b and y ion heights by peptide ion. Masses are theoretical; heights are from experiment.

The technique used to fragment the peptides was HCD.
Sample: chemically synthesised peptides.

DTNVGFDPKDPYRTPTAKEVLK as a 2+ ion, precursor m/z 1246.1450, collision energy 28
<peaks>
331.125   3% [b3]
359.265   2% [y3]
430.193   5% [b4]
487.215   1% [b5]
488.308   3% [y4]
616.403   2% [y5]
634.283   1% [b6]
701.906   4% [y12^2+]
749.310   8% [b7]
871.994   100% [y15^2+]
885.540   1% [y8]
929.507   1% [y16^2+]
974.458   1% [b9]
1002.495   3% [b18^2+]
1003.041   1% [y17^2+]
1031.552   3% [y18^2+]
1067.016   7% [b19^2+]
1081.086   1% [y19^2+]
1089.485   26% [b10]
1116.550   14% [b20^2+]
1138.108   1% [y20^2+]
1173.092   23% [b21^2+]
1188.632   14% [y21^2+]
1402.805   12% [y12]
</peaks>

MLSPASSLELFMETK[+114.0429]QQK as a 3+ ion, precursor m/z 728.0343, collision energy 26
<peaks>
147.113   9% [y1]
245.132   40% [b2]
275.171   2% [y2]
332.164   25% [b3]
403.230   3% [y3]
429.217   2% [b4]
577.287   3% [y8^2+]
633.829   4% [y9^2+]
645.368   5% [y4]
698.350   7% [y10^2+]
746.416   12% [y5]
798.409   4% [y12^2+]
841.925   5% [y13^2+]
875.458   15% [y6]
877.443   11% [y14^2+]
925.969   81% [y15^2+]
969.485   100% [y16^2+]
1006.499   16% [y7]
1026.027   13% [y17^2+]
1153.567   14% [y8]
1266.651   9% [y9]
1395.694   4% [y10]
</peaks>

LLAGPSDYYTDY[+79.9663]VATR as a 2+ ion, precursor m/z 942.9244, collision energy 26
<peaks>
175.119   6% [y1]
227.175   25% [b2]
276.167   8% [y2]
298.213   7% [b3]
347.204   12% [y3]
355.234   7% [b4]
446.272   7% [y4]
539.319   3% [b6]
654.346   7% [b7]
689.302   10% [y5]
765.811   78% [y12^2+]
794.322   95% [y13^2+]
804.329   13% [y6]
817.409   6% [b8]
829.840   100% [y14^2+]
886.382   15% [y15^2+]
905.376   41% [y7]
980.472   4% [b9]
1068.440   50% [y8]
1196.547   1% [b11]
1231.503   29% [y9]
1346.530   16% [y10]
1433.562   7% [y11]
1530.615   18% [y12]
1587.636   11% [y13]
1658.673   9% [y14]
</peaks>

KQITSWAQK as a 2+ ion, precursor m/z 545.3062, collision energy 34
<peaks>
147.113   32% [y1]
257.161   41% [b2]
275.171   24% [y2]
346.208   38% [y3]
370.245   15% [b3]
372.706   3% [b6^2+]
471.293   6% [b4]
472.253   9% [b8^2+]
532.288   18% [y4]
558.325   8% [b5]
619.320   27% [y5]
720.367   64% [y6]
744.404   14% [b6]
815.441   23% [b7]
833.452   100% [y7]
943.500   14% [b8]
961.510   45% [y8]
</peaks>

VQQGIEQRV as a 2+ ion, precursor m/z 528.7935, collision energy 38
<peaks>
118.086   2% [y1]
228.134   40% [b2]
274.187   9% [y2]
356.193   4% [b3]
402.246   41% [y3]
413.214   2% [b4]
470.254   24% [b8^2+]
531.289   38% [y4]
644.373   12% [y5]
701.394   80% [y6]
829.453   100% [y7]
957.511   10% [y8]
</peaks>